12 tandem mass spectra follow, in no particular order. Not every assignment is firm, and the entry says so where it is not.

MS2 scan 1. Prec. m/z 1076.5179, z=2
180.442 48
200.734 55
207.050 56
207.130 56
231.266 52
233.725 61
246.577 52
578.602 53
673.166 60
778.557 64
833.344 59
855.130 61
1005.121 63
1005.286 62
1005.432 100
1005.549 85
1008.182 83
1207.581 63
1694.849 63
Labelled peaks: none
Candidate: no confident match

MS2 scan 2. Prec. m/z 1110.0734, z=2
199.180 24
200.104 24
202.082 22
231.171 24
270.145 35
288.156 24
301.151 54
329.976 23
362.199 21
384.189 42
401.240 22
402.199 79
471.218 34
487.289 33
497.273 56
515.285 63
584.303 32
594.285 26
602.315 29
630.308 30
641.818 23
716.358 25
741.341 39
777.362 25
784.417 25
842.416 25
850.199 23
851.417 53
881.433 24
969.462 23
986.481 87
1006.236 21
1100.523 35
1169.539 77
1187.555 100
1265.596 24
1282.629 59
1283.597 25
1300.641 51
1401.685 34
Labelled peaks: none
Candidate: unknown

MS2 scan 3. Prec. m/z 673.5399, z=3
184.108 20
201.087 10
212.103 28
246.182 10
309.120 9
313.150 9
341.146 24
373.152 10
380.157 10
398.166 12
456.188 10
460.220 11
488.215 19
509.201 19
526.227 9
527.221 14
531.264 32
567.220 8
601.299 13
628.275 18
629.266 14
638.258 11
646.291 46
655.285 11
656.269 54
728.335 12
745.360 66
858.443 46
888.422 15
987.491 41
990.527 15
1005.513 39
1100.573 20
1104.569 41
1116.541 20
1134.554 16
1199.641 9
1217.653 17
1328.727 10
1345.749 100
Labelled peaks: none
Candidate: unassigned

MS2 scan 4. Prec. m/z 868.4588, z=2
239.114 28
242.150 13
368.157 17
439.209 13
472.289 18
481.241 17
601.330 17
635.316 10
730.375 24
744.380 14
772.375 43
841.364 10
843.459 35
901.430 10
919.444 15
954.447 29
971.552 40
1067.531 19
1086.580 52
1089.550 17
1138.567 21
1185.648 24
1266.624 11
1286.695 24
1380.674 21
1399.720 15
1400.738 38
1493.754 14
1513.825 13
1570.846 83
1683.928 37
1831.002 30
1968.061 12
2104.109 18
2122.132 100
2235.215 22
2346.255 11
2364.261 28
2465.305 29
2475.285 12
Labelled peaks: none
Candidate: no peptide assigned

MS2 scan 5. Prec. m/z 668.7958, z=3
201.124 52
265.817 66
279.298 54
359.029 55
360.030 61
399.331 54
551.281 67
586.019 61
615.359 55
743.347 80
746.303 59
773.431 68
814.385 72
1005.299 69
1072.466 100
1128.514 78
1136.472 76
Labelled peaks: none
Candidate: no reliable match

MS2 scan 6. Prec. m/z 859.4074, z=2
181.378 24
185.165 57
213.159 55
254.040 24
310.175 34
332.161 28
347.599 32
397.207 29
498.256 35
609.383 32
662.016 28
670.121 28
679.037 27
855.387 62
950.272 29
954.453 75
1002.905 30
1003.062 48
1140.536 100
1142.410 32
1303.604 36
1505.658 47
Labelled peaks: none
Candidate: none found

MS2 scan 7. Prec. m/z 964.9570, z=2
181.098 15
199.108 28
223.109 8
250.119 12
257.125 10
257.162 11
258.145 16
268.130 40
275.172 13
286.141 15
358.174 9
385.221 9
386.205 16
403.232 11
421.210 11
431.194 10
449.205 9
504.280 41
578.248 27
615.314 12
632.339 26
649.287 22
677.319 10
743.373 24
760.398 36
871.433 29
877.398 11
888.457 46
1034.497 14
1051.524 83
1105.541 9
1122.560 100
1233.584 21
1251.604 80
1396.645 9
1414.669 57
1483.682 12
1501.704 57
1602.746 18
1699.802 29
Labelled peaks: none
Candidate: no reliable match

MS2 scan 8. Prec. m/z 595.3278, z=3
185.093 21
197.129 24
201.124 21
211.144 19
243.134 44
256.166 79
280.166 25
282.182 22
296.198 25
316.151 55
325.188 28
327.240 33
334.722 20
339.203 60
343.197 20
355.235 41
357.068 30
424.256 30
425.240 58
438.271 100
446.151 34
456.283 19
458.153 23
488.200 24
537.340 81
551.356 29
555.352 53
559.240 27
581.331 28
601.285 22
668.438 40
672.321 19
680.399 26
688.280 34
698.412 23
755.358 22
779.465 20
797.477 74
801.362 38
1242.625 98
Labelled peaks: none
Candidate: no peptide assigned

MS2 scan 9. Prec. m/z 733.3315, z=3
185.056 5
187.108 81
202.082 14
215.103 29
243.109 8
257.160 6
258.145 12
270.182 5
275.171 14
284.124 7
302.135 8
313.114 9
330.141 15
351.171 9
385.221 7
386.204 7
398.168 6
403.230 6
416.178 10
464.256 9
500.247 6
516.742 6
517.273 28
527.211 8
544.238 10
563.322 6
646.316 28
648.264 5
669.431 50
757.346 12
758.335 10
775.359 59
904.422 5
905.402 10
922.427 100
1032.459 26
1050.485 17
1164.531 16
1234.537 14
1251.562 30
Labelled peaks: none
Candidate: unknown

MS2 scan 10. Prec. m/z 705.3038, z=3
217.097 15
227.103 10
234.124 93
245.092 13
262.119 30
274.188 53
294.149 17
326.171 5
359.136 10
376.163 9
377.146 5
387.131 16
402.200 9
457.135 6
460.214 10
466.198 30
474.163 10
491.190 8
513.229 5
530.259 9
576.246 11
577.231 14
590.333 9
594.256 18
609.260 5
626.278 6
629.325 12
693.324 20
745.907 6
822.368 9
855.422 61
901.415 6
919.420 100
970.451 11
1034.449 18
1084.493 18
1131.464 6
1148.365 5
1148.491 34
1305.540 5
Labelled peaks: none
Candidate: none found

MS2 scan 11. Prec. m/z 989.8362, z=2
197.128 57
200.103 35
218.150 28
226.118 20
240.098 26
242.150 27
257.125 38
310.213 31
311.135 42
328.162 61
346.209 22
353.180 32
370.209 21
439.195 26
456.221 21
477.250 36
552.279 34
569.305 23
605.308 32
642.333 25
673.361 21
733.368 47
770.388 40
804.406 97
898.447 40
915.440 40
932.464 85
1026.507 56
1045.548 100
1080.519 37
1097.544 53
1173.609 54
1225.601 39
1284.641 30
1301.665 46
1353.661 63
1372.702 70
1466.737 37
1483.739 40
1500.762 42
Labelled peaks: none
Candidate: not identified

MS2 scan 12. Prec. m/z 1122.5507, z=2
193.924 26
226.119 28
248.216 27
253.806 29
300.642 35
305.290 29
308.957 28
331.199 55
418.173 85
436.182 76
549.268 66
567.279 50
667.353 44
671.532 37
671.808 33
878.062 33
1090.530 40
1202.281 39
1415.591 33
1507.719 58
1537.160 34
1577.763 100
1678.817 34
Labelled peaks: none
Candidate: unknown

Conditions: The sample originates from Saccharomyces cerevisiae. Cleaved with trypsin. The instrument used was Orbitrap Fusion Lumos. Fragment peaks have been charge-reduced to 1+ wherever their charge could be determined.